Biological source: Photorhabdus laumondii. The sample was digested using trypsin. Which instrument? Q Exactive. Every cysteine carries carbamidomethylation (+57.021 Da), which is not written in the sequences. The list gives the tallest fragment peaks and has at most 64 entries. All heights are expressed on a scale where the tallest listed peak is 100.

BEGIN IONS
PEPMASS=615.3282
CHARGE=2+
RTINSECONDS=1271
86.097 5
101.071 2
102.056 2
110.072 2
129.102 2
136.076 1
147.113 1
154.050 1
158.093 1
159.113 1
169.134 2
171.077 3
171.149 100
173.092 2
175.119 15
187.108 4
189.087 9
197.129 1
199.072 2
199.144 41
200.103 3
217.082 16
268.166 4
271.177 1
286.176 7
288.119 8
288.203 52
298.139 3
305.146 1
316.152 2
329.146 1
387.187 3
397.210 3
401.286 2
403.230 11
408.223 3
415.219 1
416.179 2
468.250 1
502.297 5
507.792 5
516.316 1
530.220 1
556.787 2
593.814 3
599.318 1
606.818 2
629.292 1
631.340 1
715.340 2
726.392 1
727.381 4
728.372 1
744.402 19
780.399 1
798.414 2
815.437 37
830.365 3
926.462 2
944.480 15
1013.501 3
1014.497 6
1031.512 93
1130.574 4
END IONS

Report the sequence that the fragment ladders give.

Neutral mass 1228.642 Da (precursor m/z 615.3282, 2+).

Here is the y series, read from the C-terminus and starting from water plus a proton (19.018):
y1 175.119: +156.101 = R
y2 288.203: +113.084 = L/I
y3 403.230: +115.027 = D
y4 502.297: +99.067 = V
y6 744.402: +242.105 = a gap consistent with N + Q
y7 815.437: +71.035 = A
y8 944.480: +129.043 = E
y9 1031.512: +87.032 = S
y10 1130.574: +99.062 = V
How far from the last y ion to MH+? 99.08 = V

From the N-terminus, the b series, with one proton (1.007) as its origin:
b2 199.144: +198.137 = a mass that would fit V + V
b3 286.176: +87.032 = S
b4 415.219: +129.043 = E

Combined: VVSEA[242.105]VDLR. These steps give only the mass of each gap. I and L are not distinguished.

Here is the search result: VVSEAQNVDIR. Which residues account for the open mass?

QN accounts for the 242.105 gap (calc. 242.102).
The whole peptide comes to 1228.641 Da, against 1228.642 measured.

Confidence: secure, 99%
Fragment ions:
- a2, 171.149
- y9, 1031.512
- y2, 288.203
- b2, 199.144
- y7, 815.437
- y6, 744.402
- internal-SE, 217.082
- y8, 944.480
- y1, 175.119
- y3, 403.230
- internal-SE-CO, 189.087
- internal-SEA, 288.119
- b3, 286.176
- y4, 502.297
- L/I immonium, 86.097
- internal-VS, 187.108
- y10, 1130.574
- y6-NH3, 727.381
- b3-H2O, 268.166
- y9-H2O, 1013.501
- internal-VSEA, 387.187
- internal-AQ, 200.103
- y7++, 408.223
- internal-VSE-H2O, 298.139
- b4-H2O, 397.210
- Q immonium, 101.071
- internal-SEAQ, 416.179
- y7-NH3, 798.414
- internal-SE-H2O, 199.072
- internal-VSE, 316.152
- E immonium, 102.056
- y10-H2O++, 556.787
- y8-H2O, 926.462
- parent-NH3++, 606.818
- y2-NH3, 271.177
- y6-H2O, 726.392
- y5-NH3, 599.318
- internal-VS-CO, 159.113
- b4, 415.219
- internal-EAQ, 329.146
- y1-NH3, 158.093
- y6-NH3 isotope, 728.372
- b5-H2O, 468.250